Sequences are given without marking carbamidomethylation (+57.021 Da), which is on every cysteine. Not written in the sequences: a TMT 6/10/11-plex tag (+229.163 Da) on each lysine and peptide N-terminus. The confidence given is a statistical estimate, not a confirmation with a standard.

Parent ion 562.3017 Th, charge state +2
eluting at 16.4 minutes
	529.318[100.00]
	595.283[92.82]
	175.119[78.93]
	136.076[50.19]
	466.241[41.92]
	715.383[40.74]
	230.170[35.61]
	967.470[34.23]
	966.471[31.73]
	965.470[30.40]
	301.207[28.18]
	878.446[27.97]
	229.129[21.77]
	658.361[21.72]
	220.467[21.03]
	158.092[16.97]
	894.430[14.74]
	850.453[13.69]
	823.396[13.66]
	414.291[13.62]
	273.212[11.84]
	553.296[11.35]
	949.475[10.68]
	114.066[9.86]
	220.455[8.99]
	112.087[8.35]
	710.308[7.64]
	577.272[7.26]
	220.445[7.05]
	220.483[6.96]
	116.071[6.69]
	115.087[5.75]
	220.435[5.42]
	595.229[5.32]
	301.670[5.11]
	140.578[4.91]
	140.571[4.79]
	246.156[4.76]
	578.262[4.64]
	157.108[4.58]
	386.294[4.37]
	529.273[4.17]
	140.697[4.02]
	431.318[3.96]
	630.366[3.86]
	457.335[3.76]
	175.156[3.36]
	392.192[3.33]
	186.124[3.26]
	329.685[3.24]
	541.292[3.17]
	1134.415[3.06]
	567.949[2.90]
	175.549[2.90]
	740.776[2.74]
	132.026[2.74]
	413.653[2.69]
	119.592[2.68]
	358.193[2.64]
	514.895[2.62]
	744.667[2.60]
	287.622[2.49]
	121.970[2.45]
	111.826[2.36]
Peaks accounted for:
m/z 175.119: y1
m/z 246.156: y2
m/z 466.241: y4
m/z 595.283: y5
m/z 710.308: y6
m/z 823.396: y7
m/z 301.207: b1
m/z 414.291: b2
m/z 529.318: b3
m/z 658.361: b4
m/z 715.383: b5
m/z 878.446: b6
m/z 949.475: b7
m/z 157.108: y1-H2O
m/z 158.092: y1-NH3
m/z 229.129: y2-NH3
m/z 392.192: y3-NH3
m/z 577.272: y5-H2O
m/z 578.262: y5-NH3
m/z 273.212: a1
m/z 386.294: a2
m/z 630.366: a4
m/z 850.453: a6
m/z 553.296: precursor-H2O^2+
m/z 112.087: imm(R-NH3)
m/z 136.076: imm(Y)
m/z 230.170: intact tag
ID: AIDEGYAR (0.99)
PTMs: only the fixed ones; Formula: C46[13C]4H79N12[15N]O16; Monoisotopic mass: 1122.5872 Da; Mass error: +1.4 ppm; Bonds covered: 7 of 7; Measured neutral mass: 1122.589 Da; Stretches of unproven order: none

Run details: The sample is from Oceanidesulfovibrio marinus. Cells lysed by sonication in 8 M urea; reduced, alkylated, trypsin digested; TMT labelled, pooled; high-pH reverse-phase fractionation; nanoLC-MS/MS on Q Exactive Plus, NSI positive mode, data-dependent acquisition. Experimental condition: run type: fraction series; strain: CS1; material: cells. The digest was prepared with trypsin. Tandem mass spectra were obtained on Q Exactive Plus by means of HCD fragmentation.